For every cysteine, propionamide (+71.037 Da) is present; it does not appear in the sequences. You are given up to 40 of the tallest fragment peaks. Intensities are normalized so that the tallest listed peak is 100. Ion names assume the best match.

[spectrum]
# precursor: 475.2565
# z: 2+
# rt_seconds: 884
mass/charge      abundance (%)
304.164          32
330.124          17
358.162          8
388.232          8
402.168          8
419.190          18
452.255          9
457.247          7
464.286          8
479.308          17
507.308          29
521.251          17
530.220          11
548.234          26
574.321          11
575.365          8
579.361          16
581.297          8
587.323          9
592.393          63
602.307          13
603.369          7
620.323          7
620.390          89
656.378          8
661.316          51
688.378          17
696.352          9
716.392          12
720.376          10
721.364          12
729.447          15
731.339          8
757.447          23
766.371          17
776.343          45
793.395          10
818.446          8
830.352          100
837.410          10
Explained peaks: 330.124 (y2), 696.352 (y6), 507.308 (b5), 620.390 (b6), 757.447 (b7), 603.369 (b6-NH3), 479.308 (a5), 592.393 (a6), 464.286 (internal PPGVL)
Putative peptide: RPPGVLHC
Probability correct: 0.99
Elemental formula: C41H68N14O10S | Intensity explained: 33% | Bonds covered: 4 of 7 | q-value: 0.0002 | Protein: 2',3'-cyclic-nucleotide 3'-phosphodiesterase (CNP, P09543) | Residues: 245-252 | Protein's organism: Homo sapiens | Observed mass: 948.498 Da | Termini: one end was not made by the enzyme

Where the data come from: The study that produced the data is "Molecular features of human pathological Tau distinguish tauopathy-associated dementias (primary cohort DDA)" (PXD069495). The sample is from Homo sapiens. The peptides come from proteins digested with trypsin. Instrument | timsTOF Pro.